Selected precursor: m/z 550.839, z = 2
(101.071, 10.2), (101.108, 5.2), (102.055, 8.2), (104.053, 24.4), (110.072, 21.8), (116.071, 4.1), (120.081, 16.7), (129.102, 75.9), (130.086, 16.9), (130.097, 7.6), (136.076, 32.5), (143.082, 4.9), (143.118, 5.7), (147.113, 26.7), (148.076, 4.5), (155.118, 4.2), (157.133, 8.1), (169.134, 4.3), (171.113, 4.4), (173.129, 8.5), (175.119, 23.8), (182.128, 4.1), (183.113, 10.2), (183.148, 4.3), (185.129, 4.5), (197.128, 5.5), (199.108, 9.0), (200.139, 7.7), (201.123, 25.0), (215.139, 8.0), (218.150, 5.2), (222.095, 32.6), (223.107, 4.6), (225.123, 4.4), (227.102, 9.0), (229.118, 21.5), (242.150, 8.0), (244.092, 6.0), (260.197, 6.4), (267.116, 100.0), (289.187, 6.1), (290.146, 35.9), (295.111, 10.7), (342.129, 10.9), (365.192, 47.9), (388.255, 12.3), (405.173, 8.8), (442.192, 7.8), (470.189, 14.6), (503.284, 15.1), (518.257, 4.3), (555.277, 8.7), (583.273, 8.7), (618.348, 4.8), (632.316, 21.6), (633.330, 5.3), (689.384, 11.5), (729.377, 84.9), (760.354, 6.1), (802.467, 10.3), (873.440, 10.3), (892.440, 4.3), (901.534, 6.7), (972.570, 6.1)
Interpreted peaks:
101.108 → a1
102.055 → E immonium
129.102 → y1-18
130.086 → y1-17
147.113 → y1
182.128 → b2-18
183.113 → b2-17
200.139 → b2
201.123 → y2-17
218.150 → y2
289.187 → y3
618.348 → y6
689.384 → y7
802.467 → y8
901.534 → y9
972.570 → y10
Sequence: KAVLASIEAAK (99%)
Monoisotopic mass: 1099.6601 Da
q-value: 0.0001

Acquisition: Species of origin: Drosophila melanogaster. Digestion was done with trypsin. Spectra from Q Exactive, fragmentation method HCD.